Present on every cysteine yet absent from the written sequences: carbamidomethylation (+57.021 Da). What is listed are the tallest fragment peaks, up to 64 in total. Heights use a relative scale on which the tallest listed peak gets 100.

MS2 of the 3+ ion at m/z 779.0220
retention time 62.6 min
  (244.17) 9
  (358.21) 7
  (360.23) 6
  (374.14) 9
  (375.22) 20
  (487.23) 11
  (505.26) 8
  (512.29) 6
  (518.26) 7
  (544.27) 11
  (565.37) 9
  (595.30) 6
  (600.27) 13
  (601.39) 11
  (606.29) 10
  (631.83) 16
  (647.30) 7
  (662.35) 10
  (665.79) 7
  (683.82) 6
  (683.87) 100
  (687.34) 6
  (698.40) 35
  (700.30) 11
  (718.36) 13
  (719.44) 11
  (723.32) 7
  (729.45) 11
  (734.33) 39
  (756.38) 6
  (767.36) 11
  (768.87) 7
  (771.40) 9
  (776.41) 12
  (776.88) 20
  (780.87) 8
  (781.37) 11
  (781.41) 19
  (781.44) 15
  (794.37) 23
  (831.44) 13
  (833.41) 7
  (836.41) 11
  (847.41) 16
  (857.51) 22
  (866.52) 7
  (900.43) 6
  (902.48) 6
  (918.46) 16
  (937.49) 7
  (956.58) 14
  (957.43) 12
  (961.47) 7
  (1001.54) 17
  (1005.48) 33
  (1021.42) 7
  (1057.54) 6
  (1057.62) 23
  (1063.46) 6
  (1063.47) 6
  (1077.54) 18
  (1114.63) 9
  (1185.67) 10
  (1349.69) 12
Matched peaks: y4 = 518.26; b10^2+ = 600.27; y5 = 647.30; b11^2+ = 665.79; b12-18^2+ = 700.30; b6 = 723.32; y6 = 734.33; b7 = 794.37; y7 = 847.41; y8-18 = 900.43; y8 = 918.46; b8 = 957.43; y9 = 1005.48
Peptide: DHILEDAYNQMSALSEDDLR
P(correct): 0.99
Also possible: none
PTMs: none
Elemental formula: C97H151N27O38S
Theoretical neutral mass: 2334.0434 Da
Mass error: +0.3 ppm
Matched intensity: 23%
Backbone bonds with an ion: 10 of 19
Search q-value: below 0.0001
Measured neutral mass: 2334.044 Da
Order not fixed by the main ion series: D1-D6, N9-Q10, D17-R20

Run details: Sample from Arabidopsis thaliana. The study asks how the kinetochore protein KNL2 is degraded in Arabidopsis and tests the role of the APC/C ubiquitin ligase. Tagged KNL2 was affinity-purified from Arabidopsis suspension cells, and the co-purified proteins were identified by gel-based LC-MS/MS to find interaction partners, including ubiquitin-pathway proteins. Experimental condition: extract: IgG bead affinity purification, in-gel tryptic digest. For digestion, trypsin was used. Source instrument: maXis.